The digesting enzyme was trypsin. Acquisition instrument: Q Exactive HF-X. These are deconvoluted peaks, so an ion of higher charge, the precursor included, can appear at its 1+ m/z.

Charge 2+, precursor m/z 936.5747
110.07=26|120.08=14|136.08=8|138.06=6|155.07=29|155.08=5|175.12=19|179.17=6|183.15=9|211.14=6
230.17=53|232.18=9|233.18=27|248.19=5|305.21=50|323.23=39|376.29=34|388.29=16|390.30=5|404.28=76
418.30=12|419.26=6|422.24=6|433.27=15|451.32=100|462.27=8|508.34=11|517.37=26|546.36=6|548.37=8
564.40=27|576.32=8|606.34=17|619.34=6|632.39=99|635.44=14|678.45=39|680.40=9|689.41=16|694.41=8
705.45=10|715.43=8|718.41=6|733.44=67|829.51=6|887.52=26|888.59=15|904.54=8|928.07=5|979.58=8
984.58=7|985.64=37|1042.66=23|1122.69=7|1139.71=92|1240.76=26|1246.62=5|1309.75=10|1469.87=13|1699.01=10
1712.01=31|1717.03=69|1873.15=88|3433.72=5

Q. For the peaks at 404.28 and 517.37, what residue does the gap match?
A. The gap comes to 113.09. The residue that fits is leucine or isoleucine (L/I), residue mass 113.08.

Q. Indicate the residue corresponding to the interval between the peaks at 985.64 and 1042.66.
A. Spacing 57.02 -> glycine (G), residue mass 57.02.

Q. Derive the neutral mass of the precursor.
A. Neutral mass: 1871.135 Da; formula: (m/z − 1.00728) × 2.

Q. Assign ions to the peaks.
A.
155.08	internal PG
183.15	internal PI-28
211.14	internal PI
305.21	tag ion
376.29	a1
404.28	b1
422.24	internal PPIN
451.32	y1
462.27	internal PGPPI
517.37	b2
564.40	y2
576.32	internal PGPPIN
632.39	b3
678.45	y3
705.45	a4
715.43	b4-18
733.44	b4
887.52	b6
888.59	y5
928.07	parent-17^2
985.64	y6
1042.66	y7
1122.69	y8-17
1139.71	y8
1240.76	y9

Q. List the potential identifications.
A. [TMTpro]-VLDTPGPPINLK[TMTpro] (99%)